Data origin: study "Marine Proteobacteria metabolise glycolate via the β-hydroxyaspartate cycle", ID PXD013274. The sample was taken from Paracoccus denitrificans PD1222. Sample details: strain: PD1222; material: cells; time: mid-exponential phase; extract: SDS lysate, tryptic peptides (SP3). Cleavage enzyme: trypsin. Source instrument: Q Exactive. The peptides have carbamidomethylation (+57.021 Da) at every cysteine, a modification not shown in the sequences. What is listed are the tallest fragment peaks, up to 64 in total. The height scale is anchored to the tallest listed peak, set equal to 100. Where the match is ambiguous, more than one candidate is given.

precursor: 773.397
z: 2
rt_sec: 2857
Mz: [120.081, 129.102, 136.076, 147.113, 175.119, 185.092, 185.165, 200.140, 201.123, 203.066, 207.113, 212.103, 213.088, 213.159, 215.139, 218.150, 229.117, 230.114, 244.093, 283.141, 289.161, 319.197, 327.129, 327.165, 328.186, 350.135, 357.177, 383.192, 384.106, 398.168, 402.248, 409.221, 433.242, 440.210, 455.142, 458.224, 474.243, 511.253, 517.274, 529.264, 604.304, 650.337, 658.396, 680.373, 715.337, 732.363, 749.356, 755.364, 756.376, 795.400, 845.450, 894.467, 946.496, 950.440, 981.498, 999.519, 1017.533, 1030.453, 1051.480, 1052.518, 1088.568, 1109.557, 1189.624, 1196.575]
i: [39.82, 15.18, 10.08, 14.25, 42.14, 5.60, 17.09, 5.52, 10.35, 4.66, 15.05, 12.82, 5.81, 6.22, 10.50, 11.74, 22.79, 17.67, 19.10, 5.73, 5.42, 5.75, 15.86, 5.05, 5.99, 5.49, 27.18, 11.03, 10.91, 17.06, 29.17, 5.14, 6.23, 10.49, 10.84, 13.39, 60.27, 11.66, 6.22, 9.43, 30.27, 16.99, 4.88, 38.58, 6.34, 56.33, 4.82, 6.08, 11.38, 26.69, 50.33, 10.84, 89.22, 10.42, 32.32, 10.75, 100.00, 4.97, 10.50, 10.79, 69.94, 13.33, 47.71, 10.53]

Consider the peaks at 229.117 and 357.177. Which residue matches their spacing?
The residue mass of glutamine (Q) is 128.059, which matches the gap of 128.060.

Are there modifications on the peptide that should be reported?
Negative.

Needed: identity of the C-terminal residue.
Arginine, R.

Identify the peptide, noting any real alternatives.
1. LDQTAATLQSDLNR - firm

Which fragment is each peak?
- 175.12: y1
- 289.16: y2
- 402.25: y3
- 517.27: y4
- 604.30: y5
- 732.36: y6
- 845.45: y7
- 946.50: y8
- 1017.53: y9
- 1088.57: y10
- 1189.62: y11
- 229.12: b2
- 357.18: b3
- 458.22: b4
- 529.26: b5
- 715.34: y6-NH3
- 999.52: y9-H2O
- 650.34: y12-H2O++
- 440.21: b4-H2O
- 511.25: b5-H2O
- 201.12: a2
- 203.07: int. SD
- 212.10: int. QT-H2O
- 215.14: int. TL
- 230.11: int. QT
- 244.09: int. DQ